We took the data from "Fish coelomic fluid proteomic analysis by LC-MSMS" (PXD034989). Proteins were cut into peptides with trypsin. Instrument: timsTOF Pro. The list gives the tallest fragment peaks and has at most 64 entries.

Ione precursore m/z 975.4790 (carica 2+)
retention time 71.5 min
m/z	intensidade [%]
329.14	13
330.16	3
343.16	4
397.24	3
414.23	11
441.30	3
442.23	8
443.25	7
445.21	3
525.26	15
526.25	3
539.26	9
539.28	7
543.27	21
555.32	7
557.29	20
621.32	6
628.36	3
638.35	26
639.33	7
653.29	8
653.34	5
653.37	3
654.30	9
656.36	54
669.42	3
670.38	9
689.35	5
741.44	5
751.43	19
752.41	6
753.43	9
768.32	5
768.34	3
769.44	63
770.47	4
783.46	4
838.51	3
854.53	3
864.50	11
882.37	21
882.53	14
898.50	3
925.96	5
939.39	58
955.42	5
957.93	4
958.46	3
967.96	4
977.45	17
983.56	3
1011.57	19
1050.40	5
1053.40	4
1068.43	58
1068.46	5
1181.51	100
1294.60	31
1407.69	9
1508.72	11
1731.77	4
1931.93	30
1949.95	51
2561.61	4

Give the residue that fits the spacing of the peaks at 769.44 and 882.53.
A difference of 113.09 is observed; it matches leucine or isoleucine (L/I), residue mass 113.08.

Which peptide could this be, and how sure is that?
{"VNDITLILEGNDNSYNR": 0.99}

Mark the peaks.
- y4, 539.26
- y5, 653.29
- y6, 768.32
- y7, 882.37
- y8, 939.39
- y9, 1068.43
- y10, 1181.51
- y11, 1294.60
- y12, 1407.69
- y13, 1508.72
- b3, 329.14
- b4, 442.23
- b5, 543.27
- b6, 656.36
- b7, 769.44
- b8, 882.53
- b9, 1011.57
- b5-H2O, 525.26
- b5-NH3, 526.25
- b6-H2O, 638.35
- b6-NH3, 639.33
- b7-H2O, 751.43
- b7-NH3, 752.41
- b8-H2O, 864.50
- a4, 414.23
- a8, 854.53
- precursor, 1949.95
- int NDI, 343.16
- int ITLI, 441.30
- int DITL, 443.25

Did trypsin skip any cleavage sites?
The peptide contains none.